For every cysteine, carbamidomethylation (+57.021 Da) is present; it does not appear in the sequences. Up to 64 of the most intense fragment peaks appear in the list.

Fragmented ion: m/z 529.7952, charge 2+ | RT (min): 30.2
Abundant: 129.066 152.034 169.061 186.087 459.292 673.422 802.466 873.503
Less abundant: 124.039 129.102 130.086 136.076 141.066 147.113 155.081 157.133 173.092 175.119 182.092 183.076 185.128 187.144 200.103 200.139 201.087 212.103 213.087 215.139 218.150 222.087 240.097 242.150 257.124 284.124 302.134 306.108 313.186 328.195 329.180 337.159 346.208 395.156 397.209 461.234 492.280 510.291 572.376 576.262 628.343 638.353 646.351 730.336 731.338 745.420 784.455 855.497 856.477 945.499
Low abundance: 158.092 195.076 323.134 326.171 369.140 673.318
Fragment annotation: 147.113 -> y1+ | 218.150 -> y2+ | 346.208 -> y3+ | 459.292 -> y4+ | 572.376 -> y5+ | 673.422 -> y6+ | 802.466 -> y7+ | 873.503 -> y8+ | 186.087 -> b2+ | 257.124 -> b3+ | 129.102 -> y1-H2O+ | 130.086 -> y1-NH3+ | 200.139 -> y2-H2O+ | 328.195 -> y3-H2O+ | 329.180 -> y3-NH3+ | 784.455 -> y7-H2O+ | 855.497 -> y8-H2O+ | 856.477 -> y8-NH3+ | 492.280 -> y9-H2O++ | 169.061 -> b2-NH3+ | 240.097 -> b3-NH3+ | 369.140 -> b4-NH3+ | 158.092 -> a2+ | 173.092 -> AE-CO internal | 183.076 -> AE-H2O internal | 187.144 -> TL-CO internal | 200.103 -> QA internal | 201.087 -> AE internal | 215.139 -> TL internal | 242.150 -> LQ internal | 284.124 -> AET-H2O internal | 302.134 -> AET internal | 313.186 -> LQA internal
Sequence: GQAETLLQAK (99%)
Modified residues: none; Formula: C45H79N13O16; Precursor error: -0.9 ppm; Backbone bonds with an ion: 8 of 9; Organism: Homo sapiens; Precursor neutral mass: 1057.576 Da; Residues the ladder does not order: G1-Q2

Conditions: This one is from Homo sapiens. Fragmentation: HCD.